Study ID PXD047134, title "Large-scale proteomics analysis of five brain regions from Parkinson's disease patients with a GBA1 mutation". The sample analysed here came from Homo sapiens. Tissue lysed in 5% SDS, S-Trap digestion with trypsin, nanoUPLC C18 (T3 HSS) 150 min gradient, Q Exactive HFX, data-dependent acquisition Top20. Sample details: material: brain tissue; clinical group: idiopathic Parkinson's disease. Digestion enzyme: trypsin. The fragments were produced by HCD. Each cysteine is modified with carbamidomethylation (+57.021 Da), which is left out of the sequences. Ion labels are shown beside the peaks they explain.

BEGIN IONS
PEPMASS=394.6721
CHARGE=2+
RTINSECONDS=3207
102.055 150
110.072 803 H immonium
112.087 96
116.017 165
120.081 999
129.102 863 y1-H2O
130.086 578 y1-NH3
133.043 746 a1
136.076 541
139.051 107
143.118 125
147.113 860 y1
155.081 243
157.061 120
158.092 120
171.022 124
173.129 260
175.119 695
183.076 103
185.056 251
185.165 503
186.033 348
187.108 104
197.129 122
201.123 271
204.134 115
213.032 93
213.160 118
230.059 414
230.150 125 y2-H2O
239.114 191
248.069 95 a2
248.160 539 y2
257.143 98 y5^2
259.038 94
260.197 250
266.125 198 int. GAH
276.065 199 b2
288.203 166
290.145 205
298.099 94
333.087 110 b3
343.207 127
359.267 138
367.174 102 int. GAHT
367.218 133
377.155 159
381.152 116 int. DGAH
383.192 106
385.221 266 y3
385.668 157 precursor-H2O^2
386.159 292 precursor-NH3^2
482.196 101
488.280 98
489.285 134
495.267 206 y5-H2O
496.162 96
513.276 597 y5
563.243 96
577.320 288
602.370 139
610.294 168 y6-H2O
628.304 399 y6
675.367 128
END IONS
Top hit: CDGAHTK - confident
Molecular formula: C30H49N11O12S | Theoretical neutral mass: 787.3283 Da | Precursor error: +1.7 ppm | Backbone bonds with an ion: 6 of 6 | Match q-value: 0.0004 | Measured neutral mass: 787.330 Da | Cleavage: one end was not made by the enzyme